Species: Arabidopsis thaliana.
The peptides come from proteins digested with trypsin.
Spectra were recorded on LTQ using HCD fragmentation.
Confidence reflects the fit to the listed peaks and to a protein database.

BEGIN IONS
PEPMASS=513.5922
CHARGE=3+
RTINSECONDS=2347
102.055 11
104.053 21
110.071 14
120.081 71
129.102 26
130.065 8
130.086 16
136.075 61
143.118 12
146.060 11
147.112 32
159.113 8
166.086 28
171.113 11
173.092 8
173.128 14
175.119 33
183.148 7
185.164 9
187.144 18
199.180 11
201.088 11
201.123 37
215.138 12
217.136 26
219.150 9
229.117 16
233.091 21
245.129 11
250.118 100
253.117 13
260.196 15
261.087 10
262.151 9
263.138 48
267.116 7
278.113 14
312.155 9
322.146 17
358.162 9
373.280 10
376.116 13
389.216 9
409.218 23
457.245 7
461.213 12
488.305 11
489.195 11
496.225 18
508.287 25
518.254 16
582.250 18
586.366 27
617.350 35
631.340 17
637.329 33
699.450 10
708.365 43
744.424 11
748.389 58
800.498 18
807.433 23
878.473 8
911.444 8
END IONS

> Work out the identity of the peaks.
y1+ at 175.119 | y2+ at 262.151 | y3+ at 409.218 | y4+ at 508.287 | y5+ at 637.329 | y6+ at 708.365 | y7+ at 807.433 | y8+ at 878.473 | b2+ at 245.129 | a2+ at 217.136 | immonium E at 102.055 | immonium M at 104.053 | immonium F at 120.081

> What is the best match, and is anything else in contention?
MISNNTAVAEVFSR
Certainty: near certain

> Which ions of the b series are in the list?
b2.

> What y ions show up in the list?
y1, y2, y3, y4, y5, y6, y7 and y8.

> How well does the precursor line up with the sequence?
From the calculated m/z, 513.5926, an error of -0.7 ppm follows.

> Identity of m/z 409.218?
At m/z 409.218 the ion is y3+, which denotes the last 3 residues (FSR), charge 1+.